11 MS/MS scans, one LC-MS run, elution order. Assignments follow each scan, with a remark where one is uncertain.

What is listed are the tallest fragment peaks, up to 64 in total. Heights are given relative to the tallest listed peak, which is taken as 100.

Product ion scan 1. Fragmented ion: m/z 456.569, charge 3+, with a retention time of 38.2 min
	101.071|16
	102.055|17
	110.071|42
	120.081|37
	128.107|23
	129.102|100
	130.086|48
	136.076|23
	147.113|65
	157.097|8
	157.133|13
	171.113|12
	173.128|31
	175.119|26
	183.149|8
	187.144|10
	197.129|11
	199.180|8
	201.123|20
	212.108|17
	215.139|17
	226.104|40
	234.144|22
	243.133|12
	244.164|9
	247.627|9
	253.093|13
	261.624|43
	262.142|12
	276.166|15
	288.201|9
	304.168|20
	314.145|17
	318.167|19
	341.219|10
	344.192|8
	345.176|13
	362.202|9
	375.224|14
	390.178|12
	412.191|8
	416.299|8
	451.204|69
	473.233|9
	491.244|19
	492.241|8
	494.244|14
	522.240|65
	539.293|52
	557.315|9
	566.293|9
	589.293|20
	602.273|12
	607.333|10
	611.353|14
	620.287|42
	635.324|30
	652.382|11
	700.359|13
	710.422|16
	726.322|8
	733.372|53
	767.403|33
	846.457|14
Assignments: 147.113 is y1, 234.144 is y2, 362.202 is y3, 491.244 is y4, 620.287 is y5, 733.372 is y6, 846.457 is y7, 314.145 is b2, 451.204 is b3, 226.104 is b3++, 522.240 is b4, 261.624 is b4++, 635.324 is b5, 318.167 is b5++, 129.102 is y1-H2O, 130.086 is y1-NH3, 344.192 is y3-H2O, 345.176 is y3-NH3, 473.233 is y4-H2O, 602.273 is y5-H2O, 494.244 is a4, 607.333 is a5, 215.139 is internal LE-CO, 243.133 is internal LE, 253.093 is internal DH, 101.071 is imm Q, 102.055 is imm E, 110.071 is imm H
Best hit: [+42.0106]-RDHALLEEQSK
Estimated confidence: highly likely
Lower-ranked matches: -
From protein: Alpha-actinin-4 (Actn4, P57780)
Species: Mus musculus

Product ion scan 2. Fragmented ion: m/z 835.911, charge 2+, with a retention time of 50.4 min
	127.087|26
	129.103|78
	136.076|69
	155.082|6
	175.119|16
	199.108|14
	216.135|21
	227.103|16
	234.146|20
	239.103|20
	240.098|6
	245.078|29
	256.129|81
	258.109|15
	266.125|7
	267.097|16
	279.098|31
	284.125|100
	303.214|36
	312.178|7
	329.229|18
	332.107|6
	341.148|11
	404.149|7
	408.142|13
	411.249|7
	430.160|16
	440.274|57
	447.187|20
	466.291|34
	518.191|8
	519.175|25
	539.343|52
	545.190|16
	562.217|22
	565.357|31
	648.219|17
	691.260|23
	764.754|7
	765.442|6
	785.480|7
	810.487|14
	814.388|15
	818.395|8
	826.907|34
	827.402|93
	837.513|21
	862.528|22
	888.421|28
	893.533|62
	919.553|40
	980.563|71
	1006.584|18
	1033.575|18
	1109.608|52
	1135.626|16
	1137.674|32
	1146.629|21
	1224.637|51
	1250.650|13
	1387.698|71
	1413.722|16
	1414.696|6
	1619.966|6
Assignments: 303.214 is y2, 440.274 is y3, 539.343 is y4, 893.533 is y8, 980.563 is y9, 1109.608 is y10, 1224.637 is y11, 1387.698 is y12, 155.082 is b1, 284.125 is b2, 447.187 is b3, 562.217 is b4, 691.260 is b5, 129.103 is y1-H2O, 267.097 is b2-NH3, 430.160 is b3-NH3, 545.190 is b4-NH3, 127.087 is a1, 256.129 is a2, 826.907 is prec-H2O++, 827.402 is prec-NH3++, 245.078 is internal DE, 279.098 is internal YD, 332.107 is internal DES, 408.142 is internal EYD, 136.076 is imm Y
Best hit: [+26.0157]-QEYDESGPSIVHRK
Estimated confidence: highly likely
Lower-ranked matches: -

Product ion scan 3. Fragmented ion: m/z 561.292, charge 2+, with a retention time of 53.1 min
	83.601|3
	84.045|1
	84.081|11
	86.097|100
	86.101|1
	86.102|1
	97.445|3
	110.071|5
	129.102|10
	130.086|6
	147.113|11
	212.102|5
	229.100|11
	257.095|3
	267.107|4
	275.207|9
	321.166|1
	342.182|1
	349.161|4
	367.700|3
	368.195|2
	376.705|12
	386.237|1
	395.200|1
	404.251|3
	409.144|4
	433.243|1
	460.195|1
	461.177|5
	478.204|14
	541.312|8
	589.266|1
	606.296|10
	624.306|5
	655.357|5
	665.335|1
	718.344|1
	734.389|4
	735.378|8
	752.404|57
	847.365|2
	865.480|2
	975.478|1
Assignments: 147.113 is y1, 275.207 is y2, 404.251 is y3, 541.312 is y4, 655.357 is y5, 752.404 is y6, 376.705 is y6++, 865.480 is y7, 433.243 is y7++, 257.095 is b2, 718.344 is b6, 847.365 is b7, 975.478 is b8, 129.102 is y1-H2O, 130.086 is y1-NH3, 386.237 is y3-H2O, 734.389 is y6-H2O, 735.378 is y6-NH3, 367.700 is y6-H2O++, 368.195 is y6-NH3++, 229.100 is a2, 342.182 is a3, 212.102 is internal PN, 267.107 is internal HE, 349.161 is internal PNH, 395.200 is internal HEK, 478.204 is internal PNHE, 606.296 is internal PNHEK, 84.045 is imm E-H2O, 84.081 is imm K-NH3, 86.097 is imm L/I, 110.071 is imm H
Best hit: C[+39.9949]IIPNHEKK
Estimated confidence: more likely than not
Lower-ranked matches: -

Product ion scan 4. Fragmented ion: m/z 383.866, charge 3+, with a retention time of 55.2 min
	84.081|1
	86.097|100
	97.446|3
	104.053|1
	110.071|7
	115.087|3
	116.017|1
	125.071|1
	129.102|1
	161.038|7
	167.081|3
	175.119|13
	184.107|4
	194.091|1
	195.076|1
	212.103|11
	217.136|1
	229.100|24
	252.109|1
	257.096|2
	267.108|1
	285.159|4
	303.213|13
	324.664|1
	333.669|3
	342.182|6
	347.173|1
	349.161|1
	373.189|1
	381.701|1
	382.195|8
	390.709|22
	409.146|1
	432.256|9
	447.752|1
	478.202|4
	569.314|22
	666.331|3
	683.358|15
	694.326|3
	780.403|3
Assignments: no ion series assigned
Best hit: unassigned

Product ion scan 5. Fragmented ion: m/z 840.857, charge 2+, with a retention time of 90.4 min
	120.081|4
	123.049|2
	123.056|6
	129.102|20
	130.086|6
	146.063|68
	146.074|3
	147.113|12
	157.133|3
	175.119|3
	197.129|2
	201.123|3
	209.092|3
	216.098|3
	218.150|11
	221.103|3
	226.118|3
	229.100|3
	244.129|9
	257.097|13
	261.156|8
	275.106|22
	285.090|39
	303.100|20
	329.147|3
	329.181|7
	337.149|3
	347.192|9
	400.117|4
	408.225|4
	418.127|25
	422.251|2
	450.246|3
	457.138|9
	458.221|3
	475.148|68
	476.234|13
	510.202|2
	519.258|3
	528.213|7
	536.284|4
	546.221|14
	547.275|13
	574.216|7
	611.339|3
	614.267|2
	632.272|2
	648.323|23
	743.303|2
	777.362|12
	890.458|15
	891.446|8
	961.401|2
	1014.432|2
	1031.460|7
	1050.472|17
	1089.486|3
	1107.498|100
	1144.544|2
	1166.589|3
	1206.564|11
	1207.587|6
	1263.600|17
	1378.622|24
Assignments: 147.113 is y1, 218.150 is y2, 347.192 is y3, 476.234 is y4, 547.275 is y5, 648.323 is y6, 777.362 is y7, 1050.472 is y9, 1107.498 is y10, 1206.564 is y11, 1378.622 is y13, 303.100 is b2, 418.127 is b3, 475.148 is b4, 574.216 is b5, 129.102 is y1-H2O, 130.086 is y1-NH3, 201.123 is y2-NH3, 329.181 is y3-H2O, 458.221 is y4-H2O, 1089.486 is y10-H2O, 285.090 is b2-H2O, 400.117 is b3-H2O, 457.138 is b4-H2O, 146.063 is a1, 275.106 is a2, 546.221 is a5, 329.147 is internal DGVG
Best hit: [+26.0157]-M[+15.9949]EDGVGC[+57.0215]LETAEEAK
Estimated confidence: more likely than not
Lower-ranked matches: -

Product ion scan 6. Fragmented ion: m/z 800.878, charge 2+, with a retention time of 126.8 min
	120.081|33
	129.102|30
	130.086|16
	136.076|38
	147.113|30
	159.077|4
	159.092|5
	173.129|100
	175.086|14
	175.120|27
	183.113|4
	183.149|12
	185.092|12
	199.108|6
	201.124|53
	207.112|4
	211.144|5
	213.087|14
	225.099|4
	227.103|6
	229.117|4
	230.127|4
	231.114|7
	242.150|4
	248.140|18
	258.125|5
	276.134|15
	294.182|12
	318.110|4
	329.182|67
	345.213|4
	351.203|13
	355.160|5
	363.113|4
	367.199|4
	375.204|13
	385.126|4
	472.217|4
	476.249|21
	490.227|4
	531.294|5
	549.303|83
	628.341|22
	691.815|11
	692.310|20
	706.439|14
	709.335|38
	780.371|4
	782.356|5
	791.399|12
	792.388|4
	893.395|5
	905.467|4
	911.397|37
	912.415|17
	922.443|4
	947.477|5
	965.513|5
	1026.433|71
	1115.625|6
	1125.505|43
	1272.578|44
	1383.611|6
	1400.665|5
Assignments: 147.113 is y1, 294.182 is y2, 351.203 is y3, 549.303 is y5, 709.335 is y6, 1026.433 is y8, 1125.505 is y9, 1272.578 is y10, 201.124 is b2, 329.182 is b3, 476.249 is b4, 129.102 is y1-H2O, 130.086 is y1-NH3, 531.294 is y5-H2O, 692.310 is y6-NH3, 893.395 is y7-H2O, 1383.611 is y11-NH3, 691.815 is y11-H2O++, 183.113 is b2-H2O, 173.129 is a2, 159.077 is internal TG, 199.108 is internal PT, 242.150 is internal IQ, 248.140 is internal QF-CO, 276.134 is internal QF, 318.110 is internal DW[+15.9949], 363.113 is internal W[+15.9949]C[+57.0215], 375.204 is internal QFV, 490.227 is internal QFVD, 120.081 is imm F, 159.092 is imm W
Best hit: SIQFVDW[+15.9949]C[+57.0215]PTGFK
Estimated confidence: more likely than not
Lower-ranked matches: -

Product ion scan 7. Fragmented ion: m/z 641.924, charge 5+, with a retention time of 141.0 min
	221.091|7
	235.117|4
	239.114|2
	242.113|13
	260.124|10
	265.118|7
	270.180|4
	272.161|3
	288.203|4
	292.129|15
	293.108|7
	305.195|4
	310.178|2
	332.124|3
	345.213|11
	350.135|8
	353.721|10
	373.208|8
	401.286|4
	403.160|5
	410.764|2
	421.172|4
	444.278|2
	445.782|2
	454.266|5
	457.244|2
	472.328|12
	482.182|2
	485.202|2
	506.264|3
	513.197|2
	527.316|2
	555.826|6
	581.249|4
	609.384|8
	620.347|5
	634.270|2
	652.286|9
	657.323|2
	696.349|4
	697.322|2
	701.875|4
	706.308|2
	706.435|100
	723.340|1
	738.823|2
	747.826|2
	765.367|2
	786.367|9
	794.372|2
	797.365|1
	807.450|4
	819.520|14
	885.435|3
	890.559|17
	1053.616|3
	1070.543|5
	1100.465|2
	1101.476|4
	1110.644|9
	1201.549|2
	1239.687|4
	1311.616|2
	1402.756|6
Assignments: 288.203 is y2, 401.286 is y3, 472.328 is y4, 609.384 is y5, 305.195 is y5++, 706.435 is y6, 353.721 is y6++, 819.520 is y7, 890.559 is y8, 445.782 is y8++, 1053.616 is y9, 527.316 is y9++, 1110.644 is y10, 555.826 is y10++, 1239.687 is y11, 620.347 is y11++, 1402.756 is y12, 701.875 is y12++, 260.124 is b3, 373.208 is b4, 747.826 is b15++, 797.365 is b16++, 345.213 is y6-NH3++, 242.113 is b3-H2O, 454.266 is b5-H2O, 738.823 is b15-H2O++, 221.091 is internal GY, 235.117 is internal PH, 239.114 is internal TH, 270.180 is internal GIV, 272.161 is internal TGI, 292.129 is internal GYA, 332.124 is internal YEG-H2O, 350.135 is internal YEG, 421.172 is internal EGYA, 513.197 is internal YEGY, 723.340 is internal PIYEGY
Best hit: TTGIVMDSGDGVTHTVPIYEGYALPHAILR with a sodium ion in place of a proton (+21.982 Da); the site is not settled
Estimated confidence: highly likely
Lower-ranked matches: -

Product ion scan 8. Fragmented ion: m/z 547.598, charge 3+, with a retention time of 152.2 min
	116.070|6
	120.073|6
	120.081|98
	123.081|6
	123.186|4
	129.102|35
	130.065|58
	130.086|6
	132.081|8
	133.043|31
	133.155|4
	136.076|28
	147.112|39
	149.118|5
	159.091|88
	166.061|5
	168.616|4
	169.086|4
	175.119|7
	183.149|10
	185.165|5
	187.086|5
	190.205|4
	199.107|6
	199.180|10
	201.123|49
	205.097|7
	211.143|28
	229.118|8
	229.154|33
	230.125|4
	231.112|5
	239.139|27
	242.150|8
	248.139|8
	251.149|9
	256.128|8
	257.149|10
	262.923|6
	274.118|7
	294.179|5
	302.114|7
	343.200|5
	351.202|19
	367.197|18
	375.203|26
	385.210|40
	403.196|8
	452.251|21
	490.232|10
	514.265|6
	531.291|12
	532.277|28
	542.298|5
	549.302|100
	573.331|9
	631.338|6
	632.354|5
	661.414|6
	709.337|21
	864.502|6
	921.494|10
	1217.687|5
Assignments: 147.112 is y1, 294.179 is y2, 351.202 is y3, 452.251 is y4, 549.302 is y5, 709.337 is y6, 257.149 is b2, 385.210 is b3, 532.277 is b4, 631.338 is b5, 129.102 is y1-H2O, 130.086 is y1-NH3, 531.291 is y5-H2O, 239.139 is b2-H2O, 367.197 is b3-H2O, 514.265 is b4-H2O, 116.070 is a1, 229.154 is a2, 199.107 is internal PT, 205.097 is internal GF, 242.150 is internal IQ, 256.128 is internal PTG, 274.118 is internal DW-CO, 302.114 is internal DW, 375.203 is internal QFV, 403.196 is internal PTGF, 490.232 is internal QFVD, 120.081 is imm F, 133.043 is imm C(cam), 159.091 is imm W
Best hit: [+42.0106]-TIQFVDWC[+57.0215]PTGFK
Estimated confidence: highly likely
Lower-ranked matches: -

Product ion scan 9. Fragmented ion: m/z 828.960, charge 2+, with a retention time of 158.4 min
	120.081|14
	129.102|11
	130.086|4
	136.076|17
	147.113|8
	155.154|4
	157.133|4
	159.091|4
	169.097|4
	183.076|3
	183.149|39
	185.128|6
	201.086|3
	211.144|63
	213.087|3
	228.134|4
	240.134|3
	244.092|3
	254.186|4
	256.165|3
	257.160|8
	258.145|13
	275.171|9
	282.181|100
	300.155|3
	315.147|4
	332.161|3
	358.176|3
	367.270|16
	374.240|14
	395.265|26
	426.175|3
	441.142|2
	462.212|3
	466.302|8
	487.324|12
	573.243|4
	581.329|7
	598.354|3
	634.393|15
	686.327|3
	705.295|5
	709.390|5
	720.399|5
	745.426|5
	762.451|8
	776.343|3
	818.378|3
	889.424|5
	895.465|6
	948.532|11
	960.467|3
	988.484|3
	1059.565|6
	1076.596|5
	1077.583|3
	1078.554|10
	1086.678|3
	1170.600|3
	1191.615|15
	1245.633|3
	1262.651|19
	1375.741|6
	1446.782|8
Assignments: 147.113 is y1, 275.171 is y2, 374.240 is y3, 487.324 is y4, 634.393 is y5, 762.451 is y6, 948.532 is y7, 1076.596 is y8, 1191.615 is y9, 1262.651 is y10, 1375.741 is y11, 1446.782 is y12, 211.144 is b2, 282.181 is b3, 395.265 is b4, 466.302 is b5, 581.329 is b6, 709.390 is b7, 895.465 is b8, 1170.600 is b10, 129.102 is y1-H2O, 130.086 is y1-NH3, 257.160 is y2-H2O, 258.145 is y2-NH3, 745.426 is y6-NH3, 1059.565 is y8-NH3, 1245.633 is y10-NH3, 183.149 is a2, 254.186 is a3, 367.270 is a4, 157.133 is internal AL-CO, 185.128 is internal AL, 228.134 is internal VQ, 244.092 is internal DQ, 256.165 is internal AAL, 300.155 is internal LAD, 315.147 is internal QW, 462.212 is internal WQF, 120.081 is imm F, 159.091 is imm W
Best hit: [+26.0157]-LAALADQWQFLVQK
Estimated confidence: highly likely
Lower-ranked matches: -
From protein: Spectrin alpha chain, non-erythrocytic 1 (Sptan1, P16546)
Species: Mus musculus

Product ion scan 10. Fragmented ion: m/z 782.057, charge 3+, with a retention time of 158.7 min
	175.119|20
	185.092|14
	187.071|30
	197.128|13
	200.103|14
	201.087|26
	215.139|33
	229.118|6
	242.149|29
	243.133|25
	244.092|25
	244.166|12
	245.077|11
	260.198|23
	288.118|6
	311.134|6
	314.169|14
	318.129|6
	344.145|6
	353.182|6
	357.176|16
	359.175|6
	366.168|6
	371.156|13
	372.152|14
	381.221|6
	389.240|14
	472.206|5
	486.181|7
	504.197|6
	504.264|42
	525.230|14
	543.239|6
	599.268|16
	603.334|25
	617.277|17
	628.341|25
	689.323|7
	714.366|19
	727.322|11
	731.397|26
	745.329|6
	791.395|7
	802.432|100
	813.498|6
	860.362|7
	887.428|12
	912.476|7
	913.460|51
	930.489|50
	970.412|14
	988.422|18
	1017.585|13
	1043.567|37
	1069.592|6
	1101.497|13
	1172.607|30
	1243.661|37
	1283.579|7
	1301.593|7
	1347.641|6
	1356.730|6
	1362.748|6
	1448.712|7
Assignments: 260.198 is y2, 389.240 is y3, 504.264 is y4, 603.334 is y5, 731.397 is y6, 802.432 is y7, 930.489 is y8, 1043.567 is y9, 1172.607 is y10, 1243.661 is y11, 1356.730 is y12, 187.071 is b2, 288.118 is b3, 504.197 is b5, 617.277 is b6, 745.329 is b7, 860.362 is b8, 988.422 is b9, 1101.497 is b10, 1301.593 is b12, 714.366 is y6-NH3, 912.476 is y8-H2O, 913.460 is y8-NH3, 791.395 is y14-H2O++, 371.156 is b4-H2O, 486.181 is b5-H2O, 599.268 is b6-H2O, 727.322 is b7-H2O, 970.412 is b9-H2O, 1283.579 is b12-H2O, 200.103 is internal QA, 201.087 is internal AE, 215.139 is internal EL-CO, 229.118 is internal DL, 242.149 is internal LQ, 243.133 is internal EL, 244.092 is internal QD, 245.077 is internal DE, 314.169 is internal IAE, 318.129 is internal TTD, 344.145 is internal VDE, 357.176 is internal DLQ, 372.152 is internal QDQ, 472.206 is internal DLQD
Best hit: GETTDLQDQIAELQAQVDELK
Estimated confidence: almost certain
Lower-ranked matches: -
From protein: Myosin-10 (Myh10, Q61879)
Species: Mus musculus
Termini: one end was not made by the enzyme

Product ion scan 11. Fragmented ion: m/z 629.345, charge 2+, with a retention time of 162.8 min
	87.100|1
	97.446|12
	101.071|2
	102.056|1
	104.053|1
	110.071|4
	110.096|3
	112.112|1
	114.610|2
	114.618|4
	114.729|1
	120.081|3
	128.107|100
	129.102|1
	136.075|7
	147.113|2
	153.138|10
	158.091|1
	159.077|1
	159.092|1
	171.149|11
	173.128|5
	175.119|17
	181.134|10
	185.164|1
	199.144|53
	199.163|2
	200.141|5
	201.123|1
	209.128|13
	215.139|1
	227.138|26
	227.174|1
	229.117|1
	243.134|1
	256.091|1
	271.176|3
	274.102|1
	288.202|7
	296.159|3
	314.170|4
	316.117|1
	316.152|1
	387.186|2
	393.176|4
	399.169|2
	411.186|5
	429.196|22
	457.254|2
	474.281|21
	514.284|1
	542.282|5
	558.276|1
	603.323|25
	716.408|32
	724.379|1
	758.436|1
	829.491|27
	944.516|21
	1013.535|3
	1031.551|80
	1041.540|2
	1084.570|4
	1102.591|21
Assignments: 175.119 is y1, 288.202 is y2, 474.281 is y3, 603.323 is y4, 716.408 is y5, 829.491 is y6, 944.516 is y7, 1031.551 is y8, 1102.591 is y9, 227.138 is b2, 314.170 is b3, 429.196 is b4, 542.282 is b5, 158.091 is y1-NH3, 271.176 is y2-NH3, 457.254 is y3-NH3, 1013.535 is y8-H2O, 1084.570 is y9-H2O, 209.128 is b2-H2O, 296.159 is b3-H2O, 411.186 is b4-H2O, 128.107 is a1, 199.144 is a2, 514.284 is a5, 159.077 is internal AS, 201.123 is internal DL-CO, 215.139 is internal LE-CO, 227.174 is internal LL, 229.117 is internal DL, 243.134 is internal LE, 256.091 is internal ASD-H2O, 274.102 is internal ASD, 316.152 is internal SDL, 387.186 is internal ASDL, 102.056 is imm E, 159.092 is imm W
Best hit: [+42.0106]-LASDLLEWIR
Estimated confidence: highly likely
Lower-ranked matches: -

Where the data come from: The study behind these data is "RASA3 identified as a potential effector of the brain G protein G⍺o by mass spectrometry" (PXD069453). Source species: Mus musculus. The study asks whether activated Gαo directly binds effector proteins in the brain. Gαo complexes were immunopurified from mouse brain lysates pretreated with GDP or GTPγS, with control IgG immunoprecipitations as negative controls, in triplicate, and analysed by LC-MS/MS to find proteins enriched with active Gαo. Experimental condition: material: whole brain lysate immunoprecipitate; treatment: control IgG IP; extract: gel plug in-gel tryptic digest. Proteins were proteolysed with trypsin. Instrument = Q Exactive Plus; fragmentation = HCD.